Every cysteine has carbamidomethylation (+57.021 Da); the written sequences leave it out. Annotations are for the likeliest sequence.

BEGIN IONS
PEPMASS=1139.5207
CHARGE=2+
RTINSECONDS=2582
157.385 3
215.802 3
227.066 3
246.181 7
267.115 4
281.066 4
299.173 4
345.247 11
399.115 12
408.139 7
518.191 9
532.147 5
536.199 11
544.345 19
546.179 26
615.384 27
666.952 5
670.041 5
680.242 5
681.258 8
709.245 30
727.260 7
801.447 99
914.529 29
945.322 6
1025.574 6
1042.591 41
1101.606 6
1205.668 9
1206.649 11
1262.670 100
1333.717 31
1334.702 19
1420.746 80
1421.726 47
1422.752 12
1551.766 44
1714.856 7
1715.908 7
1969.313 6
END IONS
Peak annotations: 246.181: y2, 345.247: y3, 544.345: y5, 615.384: y6, 801.447: y8, 914.529: y9, 1042.591: y10, 1205.668: y11, 1262.670: y12, 1333.717: y13, 1420.746: y14, 1551.766: y15, 1714.856: y16, 727.260: b6, 945.322: b8, 1025.574: y10-NH3, 227.066: b2-H2O, 399.115: b4-H2O, 546.179: b5-H2O, 709.245: b6-H2O, 299.173: QIG internal
Candidates, best first:
- EDDGFYMSAGYQIGEAAQVVK | firm
Modifications: none; Elemental formula: C100H148N24O35S; Theoretical neutral mass: 2277.0260 Da; Intensity explained: 77%; Cleavages seen: 13 of 20; Neutral mass: 2277.027 Da; Cleavage: one end was not made by the enzyme; Order not fixed by the main ion series: E1-F5, G14-E15, A17-Q18, V20-K21

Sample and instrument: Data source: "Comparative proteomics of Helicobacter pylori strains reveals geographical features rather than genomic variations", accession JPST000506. Experimental condition: organism: Helicobacter pylori. Proteins were digested with trypsin.